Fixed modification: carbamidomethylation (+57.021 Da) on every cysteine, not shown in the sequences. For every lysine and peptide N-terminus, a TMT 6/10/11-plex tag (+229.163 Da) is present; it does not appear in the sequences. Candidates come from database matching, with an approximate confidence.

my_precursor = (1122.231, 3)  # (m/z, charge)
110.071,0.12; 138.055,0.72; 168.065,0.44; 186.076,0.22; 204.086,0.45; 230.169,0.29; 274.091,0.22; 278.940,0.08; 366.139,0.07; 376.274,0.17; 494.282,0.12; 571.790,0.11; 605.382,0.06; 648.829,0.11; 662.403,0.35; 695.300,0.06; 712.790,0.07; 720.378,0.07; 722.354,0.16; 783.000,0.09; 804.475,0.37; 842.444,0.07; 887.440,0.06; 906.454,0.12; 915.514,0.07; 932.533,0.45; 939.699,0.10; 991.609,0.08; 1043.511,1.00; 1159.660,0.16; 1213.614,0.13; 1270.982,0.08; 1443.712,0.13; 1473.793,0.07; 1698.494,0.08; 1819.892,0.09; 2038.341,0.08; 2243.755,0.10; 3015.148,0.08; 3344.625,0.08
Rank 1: TYPEWHVATEPVAT(ph)WQNIQAAGTQK (confidence 98%)
Mods: phosphorylation on T14 | Elemental formula: C144[13C]8H229N36[15N]2O46P | Calculated monoisotopic mass: 3363.6695 Da | Bond coverage: 14 of 24 | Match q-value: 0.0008 | From protein: Deoxyguanosine kinase, mitochondrial (DGUOK, Q16854) | Position in protein: 61-85 | Measured neutral mass: 3363.671 Da | Order taken from the database: T1-Y2, P3-E4, T9-E10, P11-T14, W15-Q16, N17-I18, T23-Q24
Fragment matches: y1+ (376.274) | y3+ (605.382) | y4+ (662.403) | y6+ (804.475) | y7+ (932.533) | y9+ (1159.660) | y11+ (1473.793) | b2+ (494.282) | b4+ (720.378) | b5+ (906.454) | b6+ (1043.511) | b7++ (571.790) | b8+ (1213.614) | b10+ (1443.712) | b10++ (722.354) | y7-NH3+ (915.514) | b9-H2O++ (648.829) | Imm-H (110.071) | tag ion (230.169)

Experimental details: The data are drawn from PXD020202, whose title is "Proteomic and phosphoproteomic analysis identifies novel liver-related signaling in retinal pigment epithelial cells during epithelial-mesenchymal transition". The origin of the sample is Homo sapiens. Sample conditions: strain: hiPSC-derived retinal pigment epithelium (from IMR-90 fibroblast iPSCs); material: cells. The enzyme used for digestion was trypsin. The mass spectrometer was Q Exactive. Charge deconvolution was applied to those fragments whose charge was readable.